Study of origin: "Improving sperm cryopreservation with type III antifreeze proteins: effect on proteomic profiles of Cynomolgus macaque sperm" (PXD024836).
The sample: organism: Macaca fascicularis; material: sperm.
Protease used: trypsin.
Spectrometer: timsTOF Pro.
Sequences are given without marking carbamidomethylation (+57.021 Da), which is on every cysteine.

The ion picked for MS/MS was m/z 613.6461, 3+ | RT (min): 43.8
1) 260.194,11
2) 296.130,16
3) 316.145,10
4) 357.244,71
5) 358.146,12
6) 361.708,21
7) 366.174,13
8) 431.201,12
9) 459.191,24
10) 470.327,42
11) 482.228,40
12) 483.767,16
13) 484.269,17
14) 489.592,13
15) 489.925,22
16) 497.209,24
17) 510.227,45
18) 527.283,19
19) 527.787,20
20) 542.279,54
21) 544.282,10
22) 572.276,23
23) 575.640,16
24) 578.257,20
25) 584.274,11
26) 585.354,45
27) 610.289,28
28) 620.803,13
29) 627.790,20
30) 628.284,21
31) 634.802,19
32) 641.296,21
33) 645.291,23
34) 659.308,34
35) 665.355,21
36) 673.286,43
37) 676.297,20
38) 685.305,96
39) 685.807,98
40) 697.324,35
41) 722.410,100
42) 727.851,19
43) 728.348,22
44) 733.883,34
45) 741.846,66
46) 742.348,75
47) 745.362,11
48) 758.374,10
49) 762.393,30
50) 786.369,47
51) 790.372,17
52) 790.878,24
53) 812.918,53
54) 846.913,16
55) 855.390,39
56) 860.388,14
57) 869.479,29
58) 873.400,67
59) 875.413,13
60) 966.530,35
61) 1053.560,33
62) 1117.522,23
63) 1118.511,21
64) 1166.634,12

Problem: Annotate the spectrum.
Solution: 260.194 = y2, 357.244 = y3, 470.327 = y4, 585.354 = y5, 722.410 = y6, 361.708 = y6++, 869.479 = y7, 966.530 = y8, 483.767 = y8++, 1053.560 = y9, 527.283 = y9++, 1166.634 = y10, 665.355 = y11++, 733.883 = y12++, 762.393 = y13++, 812.918 = y14++, 542.279 = y14+++, 316.145 = b3, 510.227 = b5, 673.286 = b6, 786.369 = b7, 873.400 = b8, 1117.522 = b10, 627.790 = b11++, 685.305 = b12++, 741.846 = b13++, 790.372 = b14++, 846.913 = b15++, 855.390 = b8-H2O, 676.297 = b12-H2O++, 482.228 = a5, 645.291 = a6, 758.374 = a7, 296.130 = int TGH, 358.146 = int GHY, 366.174 = int HDI, 459.191 = int TGHY, 497.209 = int PFHD, 610.289 = int PFHDI, 484.269 = y8++ isotope, 527.787 = y9++ isotope, 685.807 = b12++ isotope, 742.348 = b13++ isotope, 790.878 = b14++ isotope

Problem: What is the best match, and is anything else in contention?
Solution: DVTGHYISPFHDIPLK
Confidence in the match: confident